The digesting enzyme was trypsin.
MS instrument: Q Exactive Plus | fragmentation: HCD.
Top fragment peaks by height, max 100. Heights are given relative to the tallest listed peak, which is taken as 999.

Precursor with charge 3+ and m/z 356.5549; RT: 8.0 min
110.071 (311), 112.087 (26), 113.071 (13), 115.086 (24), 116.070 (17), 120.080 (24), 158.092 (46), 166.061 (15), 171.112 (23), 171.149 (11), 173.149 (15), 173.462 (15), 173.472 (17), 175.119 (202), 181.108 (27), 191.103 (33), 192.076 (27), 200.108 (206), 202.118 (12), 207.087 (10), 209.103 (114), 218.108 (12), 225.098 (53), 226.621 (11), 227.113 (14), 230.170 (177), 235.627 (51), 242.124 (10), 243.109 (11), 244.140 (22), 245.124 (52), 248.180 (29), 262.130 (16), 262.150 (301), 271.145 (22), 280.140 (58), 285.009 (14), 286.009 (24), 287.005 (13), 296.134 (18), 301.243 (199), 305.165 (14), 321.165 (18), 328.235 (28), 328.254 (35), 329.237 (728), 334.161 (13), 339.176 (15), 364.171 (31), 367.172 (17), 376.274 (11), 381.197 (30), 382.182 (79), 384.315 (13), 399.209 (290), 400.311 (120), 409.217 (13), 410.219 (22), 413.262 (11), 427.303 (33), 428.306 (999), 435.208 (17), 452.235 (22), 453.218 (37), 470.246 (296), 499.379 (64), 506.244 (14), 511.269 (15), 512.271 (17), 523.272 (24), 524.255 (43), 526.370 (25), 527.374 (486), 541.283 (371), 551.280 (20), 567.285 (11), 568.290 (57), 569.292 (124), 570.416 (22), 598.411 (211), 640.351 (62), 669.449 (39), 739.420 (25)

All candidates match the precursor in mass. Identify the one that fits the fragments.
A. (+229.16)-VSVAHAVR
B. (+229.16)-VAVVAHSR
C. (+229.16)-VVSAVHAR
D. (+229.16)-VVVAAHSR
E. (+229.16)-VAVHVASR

D

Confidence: 0.99
Annotation: 110.071 is immonium H, 112.087 is immonium R-NH3, 158.092 is y1-NH3, 171.112 is internal-VA, 175.119 is y1, 181.108 is internal-AH-CO, 191.103 is y3-H2O++, 200.108 is y3++, 207.087 is internal-HS-H2O, 209.103 is internal-AH, 225.098 is internal-HS, 226.621 is y4-H2O++, 227.113 is y4-NH3++, 230.170 is cleaved tag, 235.627 is y4++, 244.140 is y2-H2O, 245.124 is y2-NH3, 262.150 is y2, 271.145 is y5++, 280.140 is internal-AAH, 296.134 is internal-AHS, 301.243 is a1, 329.237 is b1, 367.172 is internal-AAHS, 381.197 is y3-H2O, 382.182 is y3-NH3, 399.209 is y3, 400.311 is a2, 428.306 is b2, 452.235 is y4-H2O, 453.218 is y4-NH3, 470.246 is y4, 499.379 is a3, 523.272 is y5-H2O, 524.255 is y5-NH3, 527.374 is b3, 541.283 is y5, 570.416 is a4, 598.411 is b4, 640.351 is y6, 669.449 is b5, 739.420 is y7